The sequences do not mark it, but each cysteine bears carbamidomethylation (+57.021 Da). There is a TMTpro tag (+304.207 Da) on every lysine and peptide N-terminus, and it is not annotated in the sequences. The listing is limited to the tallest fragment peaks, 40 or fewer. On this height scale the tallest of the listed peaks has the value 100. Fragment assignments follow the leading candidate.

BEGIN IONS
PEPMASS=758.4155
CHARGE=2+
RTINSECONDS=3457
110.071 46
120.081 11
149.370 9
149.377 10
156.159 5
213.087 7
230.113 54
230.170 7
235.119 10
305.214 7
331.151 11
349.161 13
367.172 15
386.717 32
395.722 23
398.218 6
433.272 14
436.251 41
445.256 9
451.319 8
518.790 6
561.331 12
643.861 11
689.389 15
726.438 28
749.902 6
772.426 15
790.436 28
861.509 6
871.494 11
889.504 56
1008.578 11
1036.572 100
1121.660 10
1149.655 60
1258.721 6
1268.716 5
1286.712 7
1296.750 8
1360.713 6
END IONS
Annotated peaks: {"230.113": "y2 +PN", "367.172": "y3 +H", "433.272": "b1 +Q", "561.331": "b2 +Q", "689.389": "b3 +Q", "790.436": "b4 +T", "889.504": "b5 +V", "1036.572": "b6 +F", "1149.655": "b7 +I", "1286.712": "b8 +H", "643.861": "b8++", "213.087": "y2-NH3", "349.161": "y3-H2O", "772.426": "b4-H2O", "871.494": "b5-H2O", "1268.716": "b8-H2O", "861.509": "a5", "1008.578": "a6", "1121.660": "a7", "1258.721": "a8", "749.902": "p-NH3++", "235.119": "internal-HP", "398.218": "internal-FIH", "110.071": "immonium H", "120.081": "immonium F", "305.214": "intact tag"}
Best match: QQQTVFIHPN
P(correct): 99%
Modifications: only the fixed ones | Theoretical neutral mass: 1514.8166 Da | Explained intensity: 73% | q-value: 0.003 | Observed mass: 1514.816 Da | Peptide ends: one end was not made by the enzyme | Residues the ladder does not order: P9-N10

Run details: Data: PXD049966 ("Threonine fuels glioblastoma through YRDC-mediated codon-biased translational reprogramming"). The sample derives from Homo sapiens. Conditions of this sample: strain: GSC456; material: glioblastoma stem cells; health: glioblastoma; fraction: 04. Enzymatic digestion was performed using trypsin. These are HCD spectra acquired on Orbitrap Fusion Lumos.